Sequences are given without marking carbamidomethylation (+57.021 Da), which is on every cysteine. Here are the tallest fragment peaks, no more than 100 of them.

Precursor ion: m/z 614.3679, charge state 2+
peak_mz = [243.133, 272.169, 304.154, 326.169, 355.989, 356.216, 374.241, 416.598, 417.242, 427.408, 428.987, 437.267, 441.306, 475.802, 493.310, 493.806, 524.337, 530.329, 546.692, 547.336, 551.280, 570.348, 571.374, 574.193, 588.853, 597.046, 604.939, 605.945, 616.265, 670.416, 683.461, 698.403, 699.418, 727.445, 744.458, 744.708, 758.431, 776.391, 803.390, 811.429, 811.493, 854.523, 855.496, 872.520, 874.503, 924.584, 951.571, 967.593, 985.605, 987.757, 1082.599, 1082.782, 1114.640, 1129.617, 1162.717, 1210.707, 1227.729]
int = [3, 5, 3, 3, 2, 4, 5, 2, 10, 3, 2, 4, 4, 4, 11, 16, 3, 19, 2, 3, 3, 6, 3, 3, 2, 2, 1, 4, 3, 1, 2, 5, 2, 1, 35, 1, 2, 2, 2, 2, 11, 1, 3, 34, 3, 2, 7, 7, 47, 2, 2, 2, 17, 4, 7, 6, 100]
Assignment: LELQK[hydroxyisobutyryl]LLER - probable
Modified residues: hydroxyisobutyrylation on K5 | Formula: C55H98N14O17 | Calculated mass: 1226.7234 Da | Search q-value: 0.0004 | Protein match: U5 small nuclear ribonucleoprotein 200 kDa helicase (Snrnp200, Q6P4T2) | Position in protein: 1035-1043 | Organism: Mus musculus | Precursor neutral mass: 1226.721 Da
Assigned peaks: 1227.729 parent, 985.605 y7, 744.458 y5, 872.520 y6, 530.329 y4, 1114.640 y8, 493.310 y7^2, 811.493 b6, 417.242 y3, 967.593 y7-H2O, 570.348 int(K[hydroxyisobutyryl]LLE), 698.403 b5, 441.306 int(K[hydroxyisobutyryl]LL), 356.216 b3, 855.496 y6-NH3, 243.133 b2, 924.584 b7, 727.445 y5-NH3, 854.523 y6-H2O, 670.416 a5

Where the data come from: The sample originates from Mus musculus. Experimental condition: material: kidney. Cleaved with trypsin. Instrument | timsTOF Pro. Fragments with a clear isotope pattern were recalculated as singly charged ions.